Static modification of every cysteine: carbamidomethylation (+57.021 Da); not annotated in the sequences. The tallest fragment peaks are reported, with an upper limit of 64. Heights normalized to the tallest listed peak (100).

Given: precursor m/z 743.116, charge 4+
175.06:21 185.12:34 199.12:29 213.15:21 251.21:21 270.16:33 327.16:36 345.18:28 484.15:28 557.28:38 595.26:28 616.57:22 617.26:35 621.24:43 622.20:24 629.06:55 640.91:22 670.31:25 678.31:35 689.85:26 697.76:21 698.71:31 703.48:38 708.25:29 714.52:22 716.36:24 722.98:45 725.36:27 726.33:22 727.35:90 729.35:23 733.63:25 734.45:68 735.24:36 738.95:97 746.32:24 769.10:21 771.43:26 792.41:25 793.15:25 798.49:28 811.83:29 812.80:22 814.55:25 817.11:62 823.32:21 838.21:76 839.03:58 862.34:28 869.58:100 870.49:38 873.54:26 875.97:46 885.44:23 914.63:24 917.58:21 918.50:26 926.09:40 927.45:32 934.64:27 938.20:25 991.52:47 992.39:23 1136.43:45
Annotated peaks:
175.06: y1
621.24: y5
734.45: y6
862.34: y7
991.52: y8
678.31: y17^3
875.97: y22^3
345.18: b3
595.26: b5
708.25: b6
823.32: b7
811.83: b14^2
869.58: b15^2
926.09: b16^2
703.48: b18^3
746.32: b19^3
199.12: b2-18
327.16: b3-18
716.36: y6-18 or y18^3
992.39: y8 13C
Best candidate: DTQIHLDDALRSQEDLKEQLAM[Oxidation]VER (0.45); alternatively DTQLHLDDALRSQEDLKEQLAM[Oxidation]VER (0.45)
Neutral mass: 2968.435 Da

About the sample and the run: The sample was sourced from Homo sapiens. Sample conditions: material: skeletal muscle biopsy; clinical group: healthy (no neuromuscular disorder); extract: whole tissue protein lysate, tryptic digest. Protein digestion was performed with trypsin. Which instrument and fragmentation? Orbitrap Fusion Lumos and HCD. Expect fragment mass errors of up to 0.5 m/z.